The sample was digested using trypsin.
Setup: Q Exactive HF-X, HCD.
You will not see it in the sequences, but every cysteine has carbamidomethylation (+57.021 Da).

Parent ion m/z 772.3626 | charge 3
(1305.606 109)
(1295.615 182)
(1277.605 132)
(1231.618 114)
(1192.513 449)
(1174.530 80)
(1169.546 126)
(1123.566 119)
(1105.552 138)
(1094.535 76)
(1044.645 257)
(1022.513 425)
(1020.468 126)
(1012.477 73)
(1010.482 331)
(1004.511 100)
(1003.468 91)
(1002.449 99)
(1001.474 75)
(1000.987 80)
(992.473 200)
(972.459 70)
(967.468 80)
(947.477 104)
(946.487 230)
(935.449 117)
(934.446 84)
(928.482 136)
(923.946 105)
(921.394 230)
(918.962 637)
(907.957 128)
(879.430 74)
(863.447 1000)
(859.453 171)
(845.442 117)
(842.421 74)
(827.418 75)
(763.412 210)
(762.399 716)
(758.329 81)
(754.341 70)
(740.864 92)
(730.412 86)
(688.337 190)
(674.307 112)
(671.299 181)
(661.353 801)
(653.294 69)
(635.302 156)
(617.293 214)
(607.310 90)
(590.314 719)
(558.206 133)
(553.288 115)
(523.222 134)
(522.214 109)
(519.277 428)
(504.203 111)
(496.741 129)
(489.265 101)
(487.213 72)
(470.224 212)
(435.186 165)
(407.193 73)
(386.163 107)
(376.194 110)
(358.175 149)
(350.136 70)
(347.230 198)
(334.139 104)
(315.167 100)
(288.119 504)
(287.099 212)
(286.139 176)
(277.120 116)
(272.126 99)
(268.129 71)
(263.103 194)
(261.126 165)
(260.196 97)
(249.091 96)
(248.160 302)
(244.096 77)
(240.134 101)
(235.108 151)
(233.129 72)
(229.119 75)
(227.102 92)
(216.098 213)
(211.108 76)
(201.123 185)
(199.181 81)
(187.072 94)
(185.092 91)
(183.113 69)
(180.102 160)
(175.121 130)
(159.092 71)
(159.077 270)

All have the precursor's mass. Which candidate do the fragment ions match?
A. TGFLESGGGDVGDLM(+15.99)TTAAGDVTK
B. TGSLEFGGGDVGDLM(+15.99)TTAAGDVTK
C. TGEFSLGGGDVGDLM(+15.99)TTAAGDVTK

Answer C: TGEFSLGGGDVGDLM(+15.99)TTAAGDVTK.

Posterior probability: 99%
Interpreted peaks:
b2 159.08
int SL-18 183.11
int GE 187.07
int SL 201.12
int DL 229.12
int FS 235.11
y2 248.16
int M(+15.99)T 249.09
int LM(+15.99) 261.13
int GDV 272.13
int EF 277.12
int GDL 286.14
int GGGD 287.10
b3 288.12
int SLGG 315.17
int GEF 334.14
y3 347.23
int M(+15.99)TT 350.14
a4 407.19
b4 435.19
y10-18(2+) 496.74
b5-18 504.20
y5 519.28
b5 522.21
y6 590.31
a6 607.31
b6-18 617.29
b6 635.30
y7 661.35
y8 762.40
y9-18 845.44
y9 863.45
b10 921.39
y10-64 946.49
y10-18 992.47
b11-18 1002.45
y10 1010.48
b11 1020.47
y11-18 1105.55
y11 1123.57
b13 1192.51
y13-64 1231.62
y13-18 1277.61
y13 1295.62
b14 1305.61
Another precursor seems to contribute: FDLM(+15.99)YEQLNDLK (2+, m/z 772.87): y2 260.20, b2 263.10, y4 489.27, b4 523.22, y6 730.41, y7 859.45, y8 1022.51, y9 1169.55